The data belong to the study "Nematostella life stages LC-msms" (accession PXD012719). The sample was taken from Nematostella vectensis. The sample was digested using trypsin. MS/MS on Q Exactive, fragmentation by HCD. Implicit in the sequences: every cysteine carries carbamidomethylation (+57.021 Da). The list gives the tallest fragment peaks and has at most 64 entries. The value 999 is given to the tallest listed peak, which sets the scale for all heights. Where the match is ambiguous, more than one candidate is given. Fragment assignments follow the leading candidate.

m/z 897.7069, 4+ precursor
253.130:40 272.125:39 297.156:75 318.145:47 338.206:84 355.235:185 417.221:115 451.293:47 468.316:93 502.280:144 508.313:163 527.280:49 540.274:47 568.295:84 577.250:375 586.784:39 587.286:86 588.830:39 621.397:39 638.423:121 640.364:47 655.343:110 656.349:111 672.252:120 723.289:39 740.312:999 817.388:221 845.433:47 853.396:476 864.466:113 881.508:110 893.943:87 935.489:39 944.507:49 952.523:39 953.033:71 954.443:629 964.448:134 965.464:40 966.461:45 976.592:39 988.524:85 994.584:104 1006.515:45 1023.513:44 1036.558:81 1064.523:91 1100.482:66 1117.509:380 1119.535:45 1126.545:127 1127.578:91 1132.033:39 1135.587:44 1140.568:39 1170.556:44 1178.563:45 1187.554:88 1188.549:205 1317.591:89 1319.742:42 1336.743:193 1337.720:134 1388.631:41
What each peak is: y3 (417.221), y4 (577.250), y5 (740.312), y6 (853.396), y7 (954.443), y8 (1117.509), y9 (1188.549), y10 (1317.591), y11 (1388.631), y16^2 (964.448), y19^2 (1126.545), b3 (355.235), b4 (468.316), b6 (638.423), b8 (881.508), b9 (994.584), b12 (1336.743), b17^2 (952.523), b19^2 (1036.558), y5-NH3 (723.289), y8-NH3 (1100.482), b3-NH3 (338.206), b4-NH3 (451.293), b5-NH3 (508.313), b6-NH3 (621.397), b9-H2O (976.592), int AEA (272.125), int PAQ (297.156)
Peptide: QILLGIQDLLNDPNIKDPAQAEAYTIYCQNR, probability 99%
Elemental formula: C157H251N43O51S | Protein: UBC core domain-containing protein (NEMVEDRAFT_v1g159579, A7RJU1) | Residues: 111-141